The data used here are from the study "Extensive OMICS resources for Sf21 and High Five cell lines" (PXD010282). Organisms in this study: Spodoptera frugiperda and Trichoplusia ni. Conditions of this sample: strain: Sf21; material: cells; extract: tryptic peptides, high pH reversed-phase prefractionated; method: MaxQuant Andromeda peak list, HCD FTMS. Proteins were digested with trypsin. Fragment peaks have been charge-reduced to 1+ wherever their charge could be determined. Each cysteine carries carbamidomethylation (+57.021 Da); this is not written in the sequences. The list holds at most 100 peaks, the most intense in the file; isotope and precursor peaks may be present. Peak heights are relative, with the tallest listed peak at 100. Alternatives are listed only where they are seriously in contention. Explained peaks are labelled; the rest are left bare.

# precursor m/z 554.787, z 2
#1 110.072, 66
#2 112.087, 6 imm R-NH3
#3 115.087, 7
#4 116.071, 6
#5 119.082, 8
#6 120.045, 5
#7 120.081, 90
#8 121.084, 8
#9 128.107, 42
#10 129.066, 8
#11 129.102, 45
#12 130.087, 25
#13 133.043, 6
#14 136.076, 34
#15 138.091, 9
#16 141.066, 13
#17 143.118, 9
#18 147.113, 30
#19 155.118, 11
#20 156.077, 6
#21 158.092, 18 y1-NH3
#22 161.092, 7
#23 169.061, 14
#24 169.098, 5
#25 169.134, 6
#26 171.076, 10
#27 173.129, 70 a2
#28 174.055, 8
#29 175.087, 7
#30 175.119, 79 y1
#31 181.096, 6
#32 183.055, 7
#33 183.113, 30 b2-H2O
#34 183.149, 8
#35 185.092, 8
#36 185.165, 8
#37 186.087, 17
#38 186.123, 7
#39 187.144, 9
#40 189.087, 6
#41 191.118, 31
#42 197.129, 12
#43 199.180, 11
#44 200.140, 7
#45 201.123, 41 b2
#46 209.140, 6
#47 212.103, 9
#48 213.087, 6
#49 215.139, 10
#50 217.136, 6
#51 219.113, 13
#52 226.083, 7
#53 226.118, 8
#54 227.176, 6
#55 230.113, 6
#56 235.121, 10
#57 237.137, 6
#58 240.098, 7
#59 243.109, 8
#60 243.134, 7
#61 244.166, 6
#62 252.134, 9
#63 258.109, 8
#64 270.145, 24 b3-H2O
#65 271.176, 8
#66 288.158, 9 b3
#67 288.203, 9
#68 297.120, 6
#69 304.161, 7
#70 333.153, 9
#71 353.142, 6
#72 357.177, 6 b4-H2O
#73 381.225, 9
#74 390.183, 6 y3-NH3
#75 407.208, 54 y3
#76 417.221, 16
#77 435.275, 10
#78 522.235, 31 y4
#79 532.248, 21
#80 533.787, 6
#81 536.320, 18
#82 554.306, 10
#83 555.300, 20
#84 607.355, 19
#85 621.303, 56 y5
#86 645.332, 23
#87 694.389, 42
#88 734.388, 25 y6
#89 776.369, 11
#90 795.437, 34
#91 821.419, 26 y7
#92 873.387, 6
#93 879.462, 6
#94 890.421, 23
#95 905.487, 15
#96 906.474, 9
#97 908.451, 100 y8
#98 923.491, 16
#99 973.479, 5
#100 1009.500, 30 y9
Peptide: VTSSLVDTMR
Conf.: very high, 99%
PTMs: none | Chemical formula: C45H81N13O17S | Cleavages seen: 8 of 9 | Precursor neutral mass: 1107.559 Da | Residues whose order the peaks leave open: T8-M9